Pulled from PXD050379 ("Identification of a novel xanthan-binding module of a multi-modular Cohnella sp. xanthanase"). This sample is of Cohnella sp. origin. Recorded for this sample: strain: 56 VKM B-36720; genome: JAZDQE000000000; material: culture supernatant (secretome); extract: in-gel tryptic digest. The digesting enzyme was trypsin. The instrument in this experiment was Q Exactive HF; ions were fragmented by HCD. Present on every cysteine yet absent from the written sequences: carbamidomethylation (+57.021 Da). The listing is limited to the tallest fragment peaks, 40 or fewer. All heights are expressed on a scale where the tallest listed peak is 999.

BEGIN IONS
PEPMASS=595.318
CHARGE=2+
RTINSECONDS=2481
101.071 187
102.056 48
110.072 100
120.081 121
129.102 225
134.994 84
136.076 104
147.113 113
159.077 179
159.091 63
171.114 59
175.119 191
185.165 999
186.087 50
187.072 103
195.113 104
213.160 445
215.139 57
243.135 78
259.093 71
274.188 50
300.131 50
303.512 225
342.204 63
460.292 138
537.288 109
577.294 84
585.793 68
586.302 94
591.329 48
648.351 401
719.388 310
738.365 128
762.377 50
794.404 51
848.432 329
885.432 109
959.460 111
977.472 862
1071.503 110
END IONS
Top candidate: VIEEAGMSVVR (confidence 0.99)
Mods: none
Chemical formula: C50H88N14O17S
Monoisotopic mass: 1188.6173 Da
Intensity explained: 62%
Neutral mass: 1188.621 Da
Order taken from the database: V1-I2, S8-V9
Interpreted peaks: a(2) (185.165); y(9) (977.472); b(2) (213.160); y(6) (648.351); y(8) (848.432); y(7) (719.388); y(1) (175.119); y(4) (460.292); y(9)-H2O (959.460); int IE (243.135); int EE (259.093); b(3) (342.204); int IE-CO (215.139); y(2) (274.188); imm E (102.056); y(5) (591.329)